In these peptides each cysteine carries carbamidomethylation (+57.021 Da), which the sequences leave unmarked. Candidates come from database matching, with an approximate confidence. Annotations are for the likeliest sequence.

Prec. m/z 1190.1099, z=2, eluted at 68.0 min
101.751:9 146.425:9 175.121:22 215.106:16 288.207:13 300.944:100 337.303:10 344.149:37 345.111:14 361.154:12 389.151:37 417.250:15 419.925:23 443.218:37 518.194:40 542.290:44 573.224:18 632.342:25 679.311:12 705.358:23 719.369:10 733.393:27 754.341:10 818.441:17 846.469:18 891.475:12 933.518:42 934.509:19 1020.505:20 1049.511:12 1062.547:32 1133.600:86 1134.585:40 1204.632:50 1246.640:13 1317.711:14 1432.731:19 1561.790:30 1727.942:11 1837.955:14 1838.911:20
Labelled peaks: 175.121 y1+ +R | 288.207 y2+ +L | 417.250 y3+ +E | 632.342 y5+ +SQ | 733.393 y6+ +T | 846.469 y7+ +L | 933.518 y8+ +S | 1062.547 y9+ +E | 1133.600 y10+ +A | 1204.632 y11+ +A | 1317.711 y12+ +L | 1432.731 y13+ +D | 1561.790 y14+ +E | 1837.955 y16+ +YL | 215.106 b2+ +DV | 344.149 b3+ +E | 443.218 b4+ +V | 542.290 b5+ +V | 705.358 b6+ +Y | 818.441 b7+ +L | 1246.640 b11+
Proposed peptide: DVEVVYLEDLAAESLTSQELR
Certainty: 99%
Modifications: none; Theoretical neutral mass: 2378.1853 Da; Bonds covered: 18 of 20; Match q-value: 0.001; Precursor neutral mass: 2378.205 Da; Termini: one end was not made by the enzyme; Order not fixed by the main ion series: D1-V2, S17-Q18

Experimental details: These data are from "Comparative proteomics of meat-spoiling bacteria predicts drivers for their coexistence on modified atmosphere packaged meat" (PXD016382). Sample details: material: bacterial cells; medium: meat simulation medium; time: exponential growth phase. For digestion, trypsin was used. MS/MS on Q Exactive HF-X, fragmentation by HCD.